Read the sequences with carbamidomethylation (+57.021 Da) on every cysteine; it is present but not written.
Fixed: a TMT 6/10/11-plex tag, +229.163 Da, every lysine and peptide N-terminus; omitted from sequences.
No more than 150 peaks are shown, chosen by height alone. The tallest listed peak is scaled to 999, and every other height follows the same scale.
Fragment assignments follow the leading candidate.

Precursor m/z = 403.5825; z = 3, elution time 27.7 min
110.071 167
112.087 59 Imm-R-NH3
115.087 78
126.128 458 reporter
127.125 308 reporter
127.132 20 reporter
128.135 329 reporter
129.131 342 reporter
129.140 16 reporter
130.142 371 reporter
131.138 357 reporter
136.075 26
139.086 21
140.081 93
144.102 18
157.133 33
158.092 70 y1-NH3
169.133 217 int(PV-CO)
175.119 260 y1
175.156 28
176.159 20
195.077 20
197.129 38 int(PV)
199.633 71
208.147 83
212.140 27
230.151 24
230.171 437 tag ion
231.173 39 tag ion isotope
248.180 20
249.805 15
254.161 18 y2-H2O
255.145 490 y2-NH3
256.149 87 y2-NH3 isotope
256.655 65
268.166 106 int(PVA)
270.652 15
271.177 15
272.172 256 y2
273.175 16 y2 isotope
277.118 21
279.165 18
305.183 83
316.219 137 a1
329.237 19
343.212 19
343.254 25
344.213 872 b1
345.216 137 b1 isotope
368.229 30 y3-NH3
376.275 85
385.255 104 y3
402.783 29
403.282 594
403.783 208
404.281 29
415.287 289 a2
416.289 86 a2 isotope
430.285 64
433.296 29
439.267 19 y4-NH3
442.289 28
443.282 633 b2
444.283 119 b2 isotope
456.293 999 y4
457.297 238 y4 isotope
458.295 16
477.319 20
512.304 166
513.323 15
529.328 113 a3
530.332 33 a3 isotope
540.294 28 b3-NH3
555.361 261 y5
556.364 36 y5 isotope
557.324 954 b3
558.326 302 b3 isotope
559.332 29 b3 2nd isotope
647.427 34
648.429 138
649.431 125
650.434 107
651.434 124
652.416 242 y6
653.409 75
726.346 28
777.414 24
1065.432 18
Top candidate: NVNPVALPR
Estimated confidence: confident
Lower-ranked matches: none
Monoisotopic mass: 1207.7240 Da | Matched intensity: 77% | Backbone bonds with an ion: 8 of 8 | From protein: Cathepsin G (CTSG, P08311) | Position in protein: 123-131 | Organism: Homo sapiens | Order taken from the database: none

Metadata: Sample: Homo sapiens. Experimental condition: run type: fraction series; material: synovial tissue; mixed groups: rheumatoid arthritis pools and osteoarthritis pools; extract: high pH reversed-phase peptide fraction. Digestion: trypsin. Acquisition: HCD on Q Exactive.